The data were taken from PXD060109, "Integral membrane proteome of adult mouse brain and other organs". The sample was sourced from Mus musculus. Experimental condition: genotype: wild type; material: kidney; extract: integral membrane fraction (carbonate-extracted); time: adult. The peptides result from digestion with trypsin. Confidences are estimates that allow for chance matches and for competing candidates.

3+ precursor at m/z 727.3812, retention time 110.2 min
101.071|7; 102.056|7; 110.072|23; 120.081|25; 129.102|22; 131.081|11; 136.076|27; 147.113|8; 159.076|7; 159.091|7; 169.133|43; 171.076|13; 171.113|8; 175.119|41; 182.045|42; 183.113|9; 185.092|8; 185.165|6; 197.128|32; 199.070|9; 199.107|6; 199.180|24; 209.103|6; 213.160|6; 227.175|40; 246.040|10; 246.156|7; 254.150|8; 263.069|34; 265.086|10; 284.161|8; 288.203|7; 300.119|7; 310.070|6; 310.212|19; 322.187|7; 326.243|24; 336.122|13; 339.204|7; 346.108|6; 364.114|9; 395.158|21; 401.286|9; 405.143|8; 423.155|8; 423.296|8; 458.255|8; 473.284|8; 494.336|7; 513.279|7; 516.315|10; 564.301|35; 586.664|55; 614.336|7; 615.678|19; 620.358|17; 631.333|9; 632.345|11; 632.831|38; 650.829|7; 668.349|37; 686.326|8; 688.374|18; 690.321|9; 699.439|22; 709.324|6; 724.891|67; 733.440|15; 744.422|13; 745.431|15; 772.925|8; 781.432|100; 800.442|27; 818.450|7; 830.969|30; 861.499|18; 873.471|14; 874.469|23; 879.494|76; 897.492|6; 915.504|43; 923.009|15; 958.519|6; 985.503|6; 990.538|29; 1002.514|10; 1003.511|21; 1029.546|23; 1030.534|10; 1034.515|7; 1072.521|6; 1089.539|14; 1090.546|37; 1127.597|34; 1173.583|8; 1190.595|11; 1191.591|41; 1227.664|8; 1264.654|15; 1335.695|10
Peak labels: 175.119 (y1 +R) | 246.156 (y2 +A) | 473.284 (y4 +QV) | 620.358 (y5 +F) | 733.440 (y6 +L) | 861.499 (y7 +Q) | 990.538 (y8 +E) | 1127.597 (y9 +H) | 564.301 (y9^2) | 1264.654 (y10 +H) | 632.831 (y10^2) | 1335.695 (y11 +A) | 668.349 (y11^2) | 724.891 (y12^2 +L) | 781.432 (y13^2 +L) | 830.969 (y14^2 +V) | 879.494 (y15^2 +P) | 923.009 (y16^2 +S) | 615.678 (y16^3) | 265.086 (b2 +LC(triox)) | 336.122 (b3 +A) | 423.155 (b4 +S) | 1190.595 (b11) | 1003.511 (b18^2) | 772.925 (y13-NH3^2) | 405.143 (b4-H2O) | 395.158 (a4) | 131.081 (AS-CO internal) | 159.076 (AS internal) | 169.133 (PV-CO internal) | 171.113 (VA internal) | 185.092 (SP internal) | 185.165 (VL-CO internal) | 197.128 (PV internal) | 199.180 (LL-CO internal) | 209.103 (AH internal) | 213.160 (VL internal) | 227.175 (LL internal) | 284.161 (SPV internal) | 310.070 (C(triox)AS internal) | 310.212 (PVL internal) | 322.187 (LAH internal) | 326.243 (VLL internal) | 423.296 (PVLL internal) | 494.336 (PVLLA internal) | 101.071 (imm(Q)) | 102.056 (imm(E)) | 110.072 (imm(H)) | 120.081 (imm(F))
Peptide call: LC(triox)ASPVLLAHHEQLFQVAR
Confidence: 90%
Modified residues: trioxidation on C2
Formula: C96H154N28O28S
Explained intensity: 58%
Bond coverage: 16 of 18
Source protein: Proline dehydrogenase 1, mitochondrial (Prodh, Q9WU79)